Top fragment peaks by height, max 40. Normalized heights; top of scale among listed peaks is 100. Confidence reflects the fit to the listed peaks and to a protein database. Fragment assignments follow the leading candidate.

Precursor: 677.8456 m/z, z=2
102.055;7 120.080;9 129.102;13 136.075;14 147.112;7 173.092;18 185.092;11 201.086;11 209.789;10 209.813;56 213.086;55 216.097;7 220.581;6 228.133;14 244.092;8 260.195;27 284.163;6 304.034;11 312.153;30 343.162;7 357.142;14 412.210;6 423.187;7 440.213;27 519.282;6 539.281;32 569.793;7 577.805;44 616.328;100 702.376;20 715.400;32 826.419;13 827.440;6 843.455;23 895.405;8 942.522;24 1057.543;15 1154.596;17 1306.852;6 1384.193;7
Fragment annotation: 147.11 -> y1 +K, 260.20 -> y2 +I, 616.33 -> y6, 715.40 -> y7 +V, 843.46 -> y8 +Q, 942.52 -> y9 +V, 1057.54 -> y10 +D, 1154.60 -> y11 +P, 577.81 -> y11(2+), 201.09 -> b2 +AE, 129.10 -> y1-H2O, 826.42 -> y8-NH3, 173.09 -> a2, 185.09 -> PS internal, 213.09 -> PD internal, 228.13 -> VQ internal, 312.15 -> PDV internal, 343.16 -> DVQ internal, 357.14 -> PSGD internal, 440.21 -> PDVQ internal, 539.28 -> PDVQV internal, 102.06 -> imm(E)
Best match: AEPDVQVPSGDIK (prob. 99%)
Mods: none; Formula: C58H95N15O22; Matched intensity: 73%

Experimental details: Species: Toxoplasma gondii. Cleaved with trypsin. Instrument of acquisition: Q Exactive HF.